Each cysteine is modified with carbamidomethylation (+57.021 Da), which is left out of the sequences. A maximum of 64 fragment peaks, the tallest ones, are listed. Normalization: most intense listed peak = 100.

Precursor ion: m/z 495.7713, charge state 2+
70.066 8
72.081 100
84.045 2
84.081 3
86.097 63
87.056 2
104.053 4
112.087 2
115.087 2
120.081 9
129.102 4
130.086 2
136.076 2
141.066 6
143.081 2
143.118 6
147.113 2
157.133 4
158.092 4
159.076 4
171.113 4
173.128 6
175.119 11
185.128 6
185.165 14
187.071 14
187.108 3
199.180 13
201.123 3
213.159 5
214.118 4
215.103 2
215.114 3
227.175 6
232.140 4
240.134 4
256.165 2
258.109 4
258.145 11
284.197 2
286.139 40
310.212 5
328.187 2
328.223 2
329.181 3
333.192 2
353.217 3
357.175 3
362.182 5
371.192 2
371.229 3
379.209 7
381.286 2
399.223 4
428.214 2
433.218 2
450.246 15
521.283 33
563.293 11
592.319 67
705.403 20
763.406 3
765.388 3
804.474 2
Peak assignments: 175.119 -> y1 | 232.140 -> y2 | 379.209 -> y3 | 450.246 -> y4 | 521.283 -> y5 | 592.319 -> y6 | 705.403 -> y7 | 804.474 -> y8 | 187.071 -> b2 | 286.139 -> b3 | 399.223 -> b4 | 158.092 -> y1-NH3 | 215.114 -> y2-NH3 | 362.182 -> y3-NH3 | 433.218 -> y4-NH3 | 159.076 -> a2 | 258.145 -> a3 | 371.229 -> a4 | 115.087 -> internal AA-CO | 143.081 -> internal AA | 157.133 -> internal IA-CO | 185.128 -> internal IA | 185.165 -> internal VI-CO | 187.108 -> internal DV-CO | 213.159 -> internal VI | 214.118 -> internal AAA | 215.103 -> internal DV | 256.165 -> internal IAA | 284.197 -> internal VIA | 328.187 -> internal DVI | 72.081 -> immonium V | 86.097 -> immonium L/I | 112.087 -> immonium R-NH3 | 120.081 -> immonium F
Rank 1: ADVIAAAFGR
Conf.: high, 99%
Modified residues: none | Chemical formula: C44H71N13O13 | Error: -1.4 ppm | Share of listed intensity explained: 80%

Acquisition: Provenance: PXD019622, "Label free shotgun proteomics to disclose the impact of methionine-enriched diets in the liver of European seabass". Organism(s): Dicentrarchus labrax. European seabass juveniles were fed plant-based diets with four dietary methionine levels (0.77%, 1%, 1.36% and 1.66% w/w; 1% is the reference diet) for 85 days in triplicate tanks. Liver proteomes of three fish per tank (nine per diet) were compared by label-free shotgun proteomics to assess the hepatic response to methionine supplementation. Sample details: material: liver; time: 85 days of feeding. Enzyme: trypsin. Instrument used: Q Exactive.